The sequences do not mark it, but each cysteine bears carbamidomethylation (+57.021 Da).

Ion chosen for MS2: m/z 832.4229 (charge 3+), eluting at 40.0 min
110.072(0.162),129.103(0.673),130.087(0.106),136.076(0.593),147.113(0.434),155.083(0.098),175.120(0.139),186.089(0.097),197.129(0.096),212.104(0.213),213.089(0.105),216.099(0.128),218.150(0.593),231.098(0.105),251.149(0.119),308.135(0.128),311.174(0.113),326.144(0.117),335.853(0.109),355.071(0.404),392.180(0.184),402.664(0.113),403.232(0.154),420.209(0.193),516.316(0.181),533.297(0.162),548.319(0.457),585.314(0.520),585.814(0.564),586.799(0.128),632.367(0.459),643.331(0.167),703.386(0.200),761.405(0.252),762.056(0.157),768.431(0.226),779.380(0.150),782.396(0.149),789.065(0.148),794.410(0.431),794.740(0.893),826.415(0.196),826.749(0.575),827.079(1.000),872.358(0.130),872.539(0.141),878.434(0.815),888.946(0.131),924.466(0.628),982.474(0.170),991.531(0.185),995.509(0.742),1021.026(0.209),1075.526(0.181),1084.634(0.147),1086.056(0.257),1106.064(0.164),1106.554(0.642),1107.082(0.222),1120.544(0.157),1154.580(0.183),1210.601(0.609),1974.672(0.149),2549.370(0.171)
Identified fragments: y1-H2O (129.103), y1-NH3 (130.087), Y immonium (136.076), y1 (147.113), b2 (212.104), int SQ (216.099), y2 (218.150), b3-H2O (308.135), b3 (326.144), int YEV (392.180), y4 (420.209), y5 (533.297), b10²⁺ (586.799), y6 (632.367), b11²⁺ (643.331), y7 (761.405), y20³⁺ (762.056), y21³⁺ (794.410), y21³⁺ isotope (794.740), precursor-H2O³⁺ (826.415), precursor-NH3³⁺ (826.749), precursor-NH3³⁺ isotope (827.079), y8 (924.466), y9 (995.509), y18²⁺ (1021.026), y10-NH3 (1106.554), y11 (1210.601)
Top candidate: NPNEGEKFKQISQAYEVLSDAK (99%)
Mods: none; Molecular formula: C109H171N29O38; Theoretical neutral mass: 2494.2340 Da; Precursor mass error: +5.2 ppm; Share of listed intensity explained: 58%; Bond coverage: 14 of 21; Observed mass: 2494.247 Da; Stretches of unproven order: G5-Q10, S12-Q13, S19-D20

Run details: Taxon: Homo sapiens. Proteolytic enzyme: trypsin. Fragmentation technique: HCD.